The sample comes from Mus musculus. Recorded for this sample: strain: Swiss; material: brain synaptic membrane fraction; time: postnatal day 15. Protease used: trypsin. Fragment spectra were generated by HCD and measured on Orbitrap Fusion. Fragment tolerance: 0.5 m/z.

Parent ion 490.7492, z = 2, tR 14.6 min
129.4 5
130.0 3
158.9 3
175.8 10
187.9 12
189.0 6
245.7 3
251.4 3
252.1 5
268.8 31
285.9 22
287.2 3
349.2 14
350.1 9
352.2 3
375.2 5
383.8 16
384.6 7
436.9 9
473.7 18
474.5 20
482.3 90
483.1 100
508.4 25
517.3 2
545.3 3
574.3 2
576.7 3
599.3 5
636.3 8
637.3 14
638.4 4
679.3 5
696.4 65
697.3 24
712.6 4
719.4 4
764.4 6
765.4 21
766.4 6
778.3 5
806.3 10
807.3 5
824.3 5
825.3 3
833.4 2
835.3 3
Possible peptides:
  QRPYSSSR (99%)
Formula: C40H65N15O14 | Precursor error: +0.3 ppm | Bonds covered: 6 of 7 | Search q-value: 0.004 | Protein match: Catenin delta-2 (Ctnnd2, O35927) | Location: 1070-1077 | Measured neutral mass: 979.484 Da | Order not shown by the fragments: Q1-R2
Assignments:
mz,ion
349.2,y3
599.3,y5
696.4,y6
545.3,b4
719.4,b6
806.3,b7
679.3,y6-NH3
835.3,y7-NH3
517.3,a4
697.3,y6 iso1
807.3,b7 iso1